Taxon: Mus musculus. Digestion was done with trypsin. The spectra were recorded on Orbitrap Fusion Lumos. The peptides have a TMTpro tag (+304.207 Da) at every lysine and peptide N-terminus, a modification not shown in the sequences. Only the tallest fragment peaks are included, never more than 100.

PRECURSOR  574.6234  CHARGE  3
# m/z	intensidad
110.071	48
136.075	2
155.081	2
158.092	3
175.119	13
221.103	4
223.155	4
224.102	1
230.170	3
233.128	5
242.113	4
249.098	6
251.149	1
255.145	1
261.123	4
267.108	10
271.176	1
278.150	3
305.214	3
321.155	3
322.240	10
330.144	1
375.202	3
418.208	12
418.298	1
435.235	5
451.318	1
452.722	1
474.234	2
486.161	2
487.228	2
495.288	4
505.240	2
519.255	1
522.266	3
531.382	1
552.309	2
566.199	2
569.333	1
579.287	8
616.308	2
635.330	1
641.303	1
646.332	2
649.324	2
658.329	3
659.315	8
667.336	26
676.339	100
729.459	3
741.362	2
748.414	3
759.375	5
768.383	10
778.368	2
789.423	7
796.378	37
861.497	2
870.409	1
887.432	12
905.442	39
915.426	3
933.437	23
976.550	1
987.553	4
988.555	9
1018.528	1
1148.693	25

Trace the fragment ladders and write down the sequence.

A precursor at m/z 574.6234 with charge 3+ means a neutral mass of 1720.848 Da.

With water plus a proton (19.018) as the starting point, the y ladder from the C-terminus reads:
y1 175.119: +156.101 = R
y3 435.235: +260.116 = a mass that would fit L/I + M(+15.99), or P + Y
y4 522.266: +87.031 = S
y5 579.287: +57.021 = G
y6 676.339: +97.052 = P
y7 789.423: +113.084 = L/I
Whole peptide (MH+) minus the last y ion: 932.43 = a gap of unknown composition

The b ladder begins at 1.007 (a proton) and is read from the N-terminus:
b1 495.288: +494.281 = W(+3.99) with the terminal +304.21
b2 552.309: +57.021 = G
b3 667.336: +115.027 = D
b4 796.378: +129.042 = E
b5 933.437: +137.059 = H

Partial sequence: W[+3.9949]GDEHLPGS(260.116 Da)R. Mass does not tell L from I, so L stands for either.

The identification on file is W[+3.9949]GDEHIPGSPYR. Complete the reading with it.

PY accounts for the 260.116 gap (calc. 260.116).
The peptide's calculated mass is 1720.849 Da.

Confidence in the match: 90%
What each peak is: 676.339 = y6, 110.071 = imm(H), 905.442 = a5, 796.378 = b4, 667.336 = b3, 933.437 = b5, 175.119 = y1, 418.208 = y3-NH3, 768.383 = a4, 267.108 = int EH, 659.315 = y6-NH3, 579.287 = y5, 789.423 = y7, 249.098 = int EH-H2O, 233.128 = int PY-CO, 435.235 = y3, 495.288 = b1, 261.123 = int PY, 223.155 = int HI-CO, 242.113 = int PGS, 321.155 = y2-NH3, 305.214 = whole tag, 915.426 = b5-H2O, 658.329 = y6-H2O, 522.266 = y4, 158.092 = y1-NH3, 649.324 = b3-H2O, 155.081 = int PG, 778.368 = b4-H2O, 552.309 = b2, 136.075 = imm(Y), 505.240 = y4-NH3, 519.255 = y9-H2O++, 224.102 = int PGS-H2O, 251.149 = int HI